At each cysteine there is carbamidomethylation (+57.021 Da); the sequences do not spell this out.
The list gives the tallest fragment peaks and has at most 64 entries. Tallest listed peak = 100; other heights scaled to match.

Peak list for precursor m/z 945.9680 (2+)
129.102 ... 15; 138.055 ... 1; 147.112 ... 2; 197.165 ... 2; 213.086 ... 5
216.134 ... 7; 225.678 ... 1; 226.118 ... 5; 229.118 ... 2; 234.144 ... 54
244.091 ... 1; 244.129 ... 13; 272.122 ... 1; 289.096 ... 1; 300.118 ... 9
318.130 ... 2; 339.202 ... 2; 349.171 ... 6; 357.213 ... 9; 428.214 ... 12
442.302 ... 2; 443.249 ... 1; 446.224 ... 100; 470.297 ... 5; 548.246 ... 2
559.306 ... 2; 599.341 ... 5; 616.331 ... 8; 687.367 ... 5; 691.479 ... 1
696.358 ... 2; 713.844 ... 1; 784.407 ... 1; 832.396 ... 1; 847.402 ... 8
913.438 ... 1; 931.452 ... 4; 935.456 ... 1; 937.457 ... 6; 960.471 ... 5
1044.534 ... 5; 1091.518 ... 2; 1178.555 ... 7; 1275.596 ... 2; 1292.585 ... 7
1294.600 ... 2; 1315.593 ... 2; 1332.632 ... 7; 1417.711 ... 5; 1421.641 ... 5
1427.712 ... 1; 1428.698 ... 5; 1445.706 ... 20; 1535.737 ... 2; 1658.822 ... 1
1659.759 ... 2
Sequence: KDLLENSMLCAGIPDSK - high, 99%
Calculated monoisotopic mass: 1889.9227 Da; Mass error: -0.7 ppm; Intensity explained: 94%; Organism: Homo sapiens; Stretches of unproven order: K1-D2
Peaks accounted for:
129.102 ... 15 "y1-H2O"; 138.055 ... 1 "unassigned"; 147.112 ... 2 "y1"; 197.165 ... 2 "unassigned"; 213.086 ... 5 "int. PD"
216.134 ... 7 "a2"; 225.678 ... 1 "unassigned"; 226.118 ... 5 "b2-H2O"; 229.118 ... 2 "int. DL"; 234.144 ... 54 "y2"
244.091 ... 1 "int. EN"; 244.129 ... 13 "b2"; 272.122 ... 1 "unassigned"; 289.096 ... 1 "int. CAG"; 300.118 ... 9 "int. PDS"
318.130 ... 2 "unassigned"; 339.202 ... 2 "b3-H2O"; 349.171 ... 6 "y3"; 357.213 ... 9 "b3"; 428.214 ... 12 "y4-H2O"
442.302 ... 2 "a4"; 443.249 ... 1 "unassigned"; 446.224 ... 100 "y4"; 470.297 ... 5 "b4"; 548.246 ... 2 "unassigned"
559.306 ... 2 "y5"; 599.341 ... 5 "b5"; 616.331 ... 8 "y6"; 687.367 ... 5 "y7"; 691.479 ... 1 "unassigned"
696.358 ... 2 "b6-NH3"; 713.844 ... 1 "unassigned"; 784.407 ... 1 "unassigned"; 832.396 ... 1 "unassigned"; 847.402 ... 8 "y8"
913.438 ... 1 "b8-H2O"; 931.452 ... 4 "b8"; 935.456 ... 1 "unassigned"; 937.457 ... 6 "precursor-NH3²⁺"; 960.471 ... 5 "y9"
1044.534 ... 5 "b9"; 1091.518 ... 2 "y10"; 1178.555 ... 7 "y11"; 1275.596 ... 2 "b11"; 1292.585 ... 7 "y12"
1294.600 ... 2 "unassigned"; 1315.593 ... 2 "b12-NH3"; 1332.632 ... 7 "b12"; 1417.711 ... 5 "a13"; 1421.641 ... 5 "y13"
1427.712 ... 1 "b13-H2O"; 1428.698 ... 5 "b13-NH3"; 1445.706 ... 20 "b13"; 1535.737 ... 2 "unassigned"; 1658.822 ... 1 "unassigned"
1659.759 ... 2 "unassigned"

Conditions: Sampled organism(s): Homo sapiens. Precursor fragmentation: HCD.